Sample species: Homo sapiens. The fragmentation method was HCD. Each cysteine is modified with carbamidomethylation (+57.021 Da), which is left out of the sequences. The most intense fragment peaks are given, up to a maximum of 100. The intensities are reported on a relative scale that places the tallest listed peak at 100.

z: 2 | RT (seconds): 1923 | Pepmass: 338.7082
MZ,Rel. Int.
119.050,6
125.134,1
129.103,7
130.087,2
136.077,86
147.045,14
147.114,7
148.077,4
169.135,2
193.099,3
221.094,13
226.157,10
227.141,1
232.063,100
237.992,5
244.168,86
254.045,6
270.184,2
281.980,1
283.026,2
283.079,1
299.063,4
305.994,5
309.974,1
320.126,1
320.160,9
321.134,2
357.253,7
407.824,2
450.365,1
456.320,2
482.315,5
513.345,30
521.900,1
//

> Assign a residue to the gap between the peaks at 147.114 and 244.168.
The difference is 97.054, which corresponds to proline (P), residue mass 97.053.

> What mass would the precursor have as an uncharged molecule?
A neutral mass of 675.402 Da follows from (m/z − 1.00728) × 2.

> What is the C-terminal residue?
Lysine (K).

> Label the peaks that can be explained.
129.103 -> y1-H2O | 130.087 -> y1-NH3 | 136.077 -> Y immonium | 147.114 -> y1 | 193.099 -> a2 | 221.094 -> b2 | 226.157 -> y2-H2O | 227.141 -> y2-NH3 | 244.168 -> y2 | 270.184 -> internal GVI | 320.160 -> b3 | 357.253 -> y3 | 456.320 -> y4 | 513.345 -> y5

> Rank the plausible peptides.
YGVIPK
How sure: firm, 99%

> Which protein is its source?
Ribonuclease T2 (RNASET2, O00584), residues 176 to 181; the same sequence is also encoded elsewhere (other genes: 1).

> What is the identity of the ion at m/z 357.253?
Assignment for m/z 357.253: y3, i.e. the last 3 residues (IPK), charge 1+.